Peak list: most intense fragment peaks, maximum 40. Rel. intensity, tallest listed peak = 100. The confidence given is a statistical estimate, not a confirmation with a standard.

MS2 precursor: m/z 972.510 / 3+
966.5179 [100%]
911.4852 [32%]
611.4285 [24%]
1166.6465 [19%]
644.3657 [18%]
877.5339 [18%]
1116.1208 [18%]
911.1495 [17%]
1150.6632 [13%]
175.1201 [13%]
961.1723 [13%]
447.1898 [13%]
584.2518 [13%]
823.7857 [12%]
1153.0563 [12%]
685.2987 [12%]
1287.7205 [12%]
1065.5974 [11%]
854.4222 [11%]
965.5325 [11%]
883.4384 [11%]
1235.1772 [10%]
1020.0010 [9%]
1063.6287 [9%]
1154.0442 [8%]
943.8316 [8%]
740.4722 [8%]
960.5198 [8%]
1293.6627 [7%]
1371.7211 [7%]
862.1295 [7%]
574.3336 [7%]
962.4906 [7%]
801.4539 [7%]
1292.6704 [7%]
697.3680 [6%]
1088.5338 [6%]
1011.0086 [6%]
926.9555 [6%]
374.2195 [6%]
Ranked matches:
- SPFN[Deamidated]HTTTVNTINSIHSSVHEPLLIR (99%)
PTMs: deamidation on N4 | Molecular formula: C128H203N37O41 | Monoisotopic mass: 2914.4937 Da | Organism: Homo sapiens
Peak identities:
p-H2O+++: 966.5179
y24+++ 13C: 911.4852
y5: 611.4285
y21++: 1166.6465
y11++: 644.3657
y7: 877.5339
y20++: 1116.1208
y24+++: 911.1495
y10: 1150.6632
y1: 175.1201
b4: 447.1898
b5: 584.2518
b21++: 1153.0563
b6: 685.2987
y11: 1287.7205
y19++: 1065.5974
y17++: 965.5325
b16++: 883.4384
y22++: 1235.1772
b19++: 1020.0010
y9: 1063.6287
y6: 740.4722
y23+++: 862.1295
y14++: 801.4539
y23++: 1292.6704
b20++: 1088.5338
b19-H2O++: 1011.0086
b17++: 926.9555

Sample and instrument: The sample analysed here came from Homo sapiens. Proteolysis was carried out with trypsin. Peptide fragmentation: HCD.